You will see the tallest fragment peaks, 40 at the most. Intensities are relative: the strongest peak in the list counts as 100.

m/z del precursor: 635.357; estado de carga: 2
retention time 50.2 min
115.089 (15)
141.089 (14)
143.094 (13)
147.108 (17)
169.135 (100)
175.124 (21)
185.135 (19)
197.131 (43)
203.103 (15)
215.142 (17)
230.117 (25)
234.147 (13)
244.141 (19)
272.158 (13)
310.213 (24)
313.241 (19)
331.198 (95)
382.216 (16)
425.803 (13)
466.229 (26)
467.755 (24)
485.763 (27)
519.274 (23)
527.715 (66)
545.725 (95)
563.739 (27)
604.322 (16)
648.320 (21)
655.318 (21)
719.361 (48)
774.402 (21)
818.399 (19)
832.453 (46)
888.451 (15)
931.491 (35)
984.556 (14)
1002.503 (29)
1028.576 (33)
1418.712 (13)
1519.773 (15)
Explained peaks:
  234.15 y2 +SK
  331.20 y3 +P
  519.27 y5 +ST
  648.32 y6 +E
  719.36 y7 +A
  832.45 y8 +L
  1028.58 y10 +PV
  310.21 internal LPV
Putative peptide: AGLPVLAESTPSK (prob. 0.99)
Formula: C56H96N14O19 | Intensity explained: 26% | Bond coverage: 7 of 12 | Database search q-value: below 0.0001 | Protein's organism: Corynebacterium glutamicum | Measured neutral mass: 1268.699 Da | Residues whose order the peaks leave open: A1-L3, P4-V5, S9-T10, S12-K13

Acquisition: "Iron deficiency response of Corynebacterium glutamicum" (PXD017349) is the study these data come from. Organism: Corynebacterium glutamicum ATCC 13032. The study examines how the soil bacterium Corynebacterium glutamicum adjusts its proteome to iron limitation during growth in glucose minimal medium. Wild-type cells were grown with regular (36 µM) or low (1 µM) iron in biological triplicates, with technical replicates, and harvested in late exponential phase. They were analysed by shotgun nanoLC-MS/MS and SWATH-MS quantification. The sample: strain: ATCC 13032; genotype: wild type; material: cells; medium: glucose minimal medium; time: late exponential phase; treatment: regular iron; dose: 36 µM iron. The proteins underwent trypsin digestion. The mass spectrometer was TripleTOF 6600.